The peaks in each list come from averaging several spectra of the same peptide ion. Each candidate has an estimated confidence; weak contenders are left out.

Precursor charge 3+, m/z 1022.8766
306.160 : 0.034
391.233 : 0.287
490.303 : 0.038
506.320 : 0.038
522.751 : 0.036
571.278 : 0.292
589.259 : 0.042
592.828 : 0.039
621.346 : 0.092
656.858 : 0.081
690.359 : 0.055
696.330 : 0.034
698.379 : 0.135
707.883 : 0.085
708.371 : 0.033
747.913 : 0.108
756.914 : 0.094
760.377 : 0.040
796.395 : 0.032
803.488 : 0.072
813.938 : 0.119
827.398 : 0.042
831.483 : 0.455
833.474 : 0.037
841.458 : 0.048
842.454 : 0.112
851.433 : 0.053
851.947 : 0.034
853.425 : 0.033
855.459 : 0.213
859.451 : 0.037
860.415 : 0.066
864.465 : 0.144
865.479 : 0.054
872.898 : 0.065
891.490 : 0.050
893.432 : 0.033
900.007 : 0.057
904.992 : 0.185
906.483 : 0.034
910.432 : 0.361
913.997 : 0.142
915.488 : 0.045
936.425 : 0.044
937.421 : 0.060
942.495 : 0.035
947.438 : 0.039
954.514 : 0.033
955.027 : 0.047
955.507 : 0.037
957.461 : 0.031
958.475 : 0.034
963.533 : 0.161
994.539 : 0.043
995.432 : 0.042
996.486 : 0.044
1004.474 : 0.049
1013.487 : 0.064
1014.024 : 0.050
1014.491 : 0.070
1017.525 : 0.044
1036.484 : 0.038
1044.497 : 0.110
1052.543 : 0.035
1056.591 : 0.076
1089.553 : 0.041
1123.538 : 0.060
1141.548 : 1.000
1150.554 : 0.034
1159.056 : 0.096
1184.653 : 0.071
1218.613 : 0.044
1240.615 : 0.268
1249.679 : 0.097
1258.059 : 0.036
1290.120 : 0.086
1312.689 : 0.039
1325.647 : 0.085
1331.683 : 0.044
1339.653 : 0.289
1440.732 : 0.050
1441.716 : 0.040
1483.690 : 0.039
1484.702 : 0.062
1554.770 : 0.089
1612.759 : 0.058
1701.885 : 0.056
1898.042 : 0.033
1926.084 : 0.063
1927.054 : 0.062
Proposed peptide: LVHRDPLPGAQQTVNTVVPPSLSAHC(+57.02)LK(+31.99) (99%)
Mods: carbamidomethylation on C26 and dioxidation on K28; Elemental formula: C133H220N40O41S; Bond coverage: 15 of 27; Protein's organism: Escherichia coli; Order not fixed by the main ion series: L1-R4, P6-L7, P8-A10, T13-V14, L22-A24, H25-K28
Peak identities:
y(4): 589.26
y(7): 860.42
y(8): 947.44
y(9): 1044.50
y(9)++: 522.75
y(10): 1141.55
y(10)++: 571.28
y(11): 1240.62
y(12): 1339.65
y(13): 1440.73
y(14): 1554.77
b(4): 506.32
b(5): 621.35
b(7): 831.48
b(10): 1056.59
b(11): 1184.65
b(11)++: 592.83
b(12): 1312.69
b(12)++: 656.86
b(14)++: 756.91
b(15)++: 813.94
b(16)++: 864.47
b(17)++: 914.00
b(18): 1926.08
b(18)++: 963.53
y(10)-H2O: 1123.54
b(13)-H2O++: 698.38
b(14)-H2O++: 747.91
b(16)-H2O++: 855.46
b(17)-H2O++: 904.99
b(18)-H2O++: 954.51
b(18)-NH3++: 955.03
a(7): 803.49
a(18): 1898.04
y(13) M+1: 1441.72

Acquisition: Sample species: Escherichia coli. Fragmented by HCD.